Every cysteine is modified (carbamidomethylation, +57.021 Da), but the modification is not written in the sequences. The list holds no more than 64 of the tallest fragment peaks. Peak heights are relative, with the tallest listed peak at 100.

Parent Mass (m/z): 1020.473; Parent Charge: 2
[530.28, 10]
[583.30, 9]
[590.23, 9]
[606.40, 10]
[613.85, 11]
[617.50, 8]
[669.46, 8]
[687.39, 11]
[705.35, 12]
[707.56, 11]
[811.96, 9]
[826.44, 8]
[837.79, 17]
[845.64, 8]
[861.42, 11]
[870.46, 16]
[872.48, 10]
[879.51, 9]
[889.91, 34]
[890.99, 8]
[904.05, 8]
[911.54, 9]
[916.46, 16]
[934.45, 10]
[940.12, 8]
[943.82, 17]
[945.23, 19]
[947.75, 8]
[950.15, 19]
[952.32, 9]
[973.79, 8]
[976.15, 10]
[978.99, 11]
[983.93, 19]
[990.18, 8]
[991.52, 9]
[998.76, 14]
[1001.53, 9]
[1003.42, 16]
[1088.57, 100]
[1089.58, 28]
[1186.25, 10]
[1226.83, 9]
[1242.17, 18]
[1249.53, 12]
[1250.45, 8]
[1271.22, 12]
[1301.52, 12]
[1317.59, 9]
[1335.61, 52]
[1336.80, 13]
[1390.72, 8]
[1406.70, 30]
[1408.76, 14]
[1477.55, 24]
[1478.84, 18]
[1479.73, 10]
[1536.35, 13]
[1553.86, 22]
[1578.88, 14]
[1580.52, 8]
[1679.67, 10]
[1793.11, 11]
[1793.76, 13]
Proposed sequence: TCSLTAASCPHFCSVLTK (confident, 99%)
Chemical formula: C85H138N24O28S3 | Share of listed intensity explained: 38% | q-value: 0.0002 | Taxon: Rattus norvegicus | Precursor neutral mass: 2038.931 Da | Order taken from the database: T1-C2, S3-L4, T5-A6, S8-C9, H11-S14, L16-K18
Peaks accounted for:
606.40,a6
687.39,b7-H2O
705.35,b7
889.91,y16++
934.45,b9-H2O
952.32,b9
991.52,y8
1088.57,y9
1089.58,y9 iso1
1317.59,y11-H2O
1335.61,y11
1336.80,y11 iso1
1406.70,y12
1578.88,y14
1580.52,b14
1679.67,b15

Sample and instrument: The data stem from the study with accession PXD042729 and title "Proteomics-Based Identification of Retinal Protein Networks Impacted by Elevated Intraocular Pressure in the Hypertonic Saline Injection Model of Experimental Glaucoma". The specimen is from Rattus norvegicus. Sample details: strain: Brown Norway; material: retina. Protease for the digest: trypsin. Acquired on LTQ Orbitrap Velos. Fragment m/z values are accurate only to about 0.5.